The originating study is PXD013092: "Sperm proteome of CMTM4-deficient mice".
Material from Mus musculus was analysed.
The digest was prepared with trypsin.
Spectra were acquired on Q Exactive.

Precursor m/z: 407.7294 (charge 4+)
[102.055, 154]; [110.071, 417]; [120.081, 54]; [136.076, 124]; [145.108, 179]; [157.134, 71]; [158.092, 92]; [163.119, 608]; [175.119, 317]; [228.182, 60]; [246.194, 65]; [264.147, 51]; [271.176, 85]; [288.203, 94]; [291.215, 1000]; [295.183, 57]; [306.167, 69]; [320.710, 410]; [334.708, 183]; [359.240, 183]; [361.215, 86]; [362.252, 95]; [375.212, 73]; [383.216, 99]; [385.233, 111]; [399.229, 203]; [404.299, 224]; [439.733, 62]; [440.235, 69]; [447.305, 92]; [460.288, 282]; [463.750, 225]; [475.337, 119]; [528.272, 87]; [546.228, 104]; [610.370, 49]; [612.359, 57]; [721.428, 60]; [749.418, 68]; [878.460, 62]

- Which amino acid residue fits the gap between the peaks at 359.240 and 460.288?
  For a gap of 101.048, the match is threonine (T), with residue mass 101.048.

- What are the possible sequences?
  [+144.1021]-K[+144.1021]NHEEEITALR
Estimated probability: 99%

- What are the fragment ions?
  110.071 immonium H, 175.119 y1, 460.288 y4, 463.750 b5(2+), 399.229 b4(2+), 334.708 b3(2+), 359.240 y3, 145.108 cleaved tag, 102.055 immonium E, 288.203 y2, 158.092 y1-NH3, 528.272 b6(2+), 271.176 y2-NH3

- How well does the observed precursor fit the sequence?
  The calculated m/z equals 407.7306; accordingly, the error equals -2.9 ppm.